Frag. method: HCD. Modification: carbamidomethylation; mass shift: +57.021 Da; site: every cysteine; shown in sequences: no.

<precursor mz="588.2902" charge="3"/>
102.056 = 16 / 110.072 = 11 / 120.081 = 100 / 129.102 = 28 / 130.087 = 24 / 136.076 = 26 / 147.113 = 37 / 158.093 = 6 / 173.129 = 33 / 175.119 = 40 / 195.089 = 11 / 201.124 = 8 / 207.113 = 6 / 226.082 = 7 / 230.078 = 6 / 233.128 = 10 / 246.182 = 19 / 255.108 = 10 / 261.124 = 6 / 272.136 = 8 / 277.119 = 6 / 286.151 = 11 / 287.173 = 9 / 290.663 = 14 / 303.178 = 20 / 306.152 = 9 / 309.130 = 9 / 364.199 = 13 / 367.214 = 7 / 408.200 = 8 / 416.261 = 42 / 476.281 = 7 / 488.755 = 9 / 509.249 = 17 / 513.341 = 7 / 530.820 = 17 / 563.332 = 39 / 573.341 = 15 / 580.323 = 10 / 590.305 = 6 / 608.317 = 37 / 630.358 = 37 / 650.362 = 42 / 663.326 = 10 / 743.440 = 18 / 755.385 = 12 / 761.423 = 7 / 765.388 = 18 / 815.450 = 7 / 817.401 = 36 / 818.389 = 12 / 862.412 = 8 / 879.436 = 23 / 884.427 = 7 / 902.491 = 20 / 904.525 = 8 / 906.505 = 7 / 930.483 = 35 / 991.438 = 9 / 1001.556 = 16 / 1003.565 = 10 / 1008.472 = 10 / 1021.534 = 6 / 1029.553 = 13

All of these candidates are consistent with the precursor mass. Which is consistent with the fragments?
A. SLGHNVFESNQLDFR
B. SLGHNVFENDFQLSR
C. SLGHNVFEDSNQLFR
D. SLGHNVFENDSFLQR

SLGHNVFENDSFLQR, option D. b and y ions matched in the spectrum: 8 for A, 10 for B, 9 for C and 13 for D.

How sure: very strong, 99%
Matched peaks:
102.056: imm. E
110.072: imm. H
120.081: imm. F
158.093: y1-17
173.129: a2
175.119: y1
195.089: int(GH)
201.124: b2
230.078: int(ND)
277.119: int(FE)
286.151: y2-17
303.178: y2
309.130: int(GHN)
408.200: int(GHNV)
416.261: y3
509.249: b5
563.332: y4
580.323: a6
590.305: b6-18
608.317: b6
650.362: y5
755.385: b7
765.388: y6
862.412: y7-17
879.436: y7
884.427: b8
1008.472: y8
Likely interfering peptide: LKENLYPYLGPSTLR [z=3] - y4 476.281, y5 573.341, y6 630.358, y7 743.440, b6 761.423, y8 906.505, y9 1003.565, b8 1021.534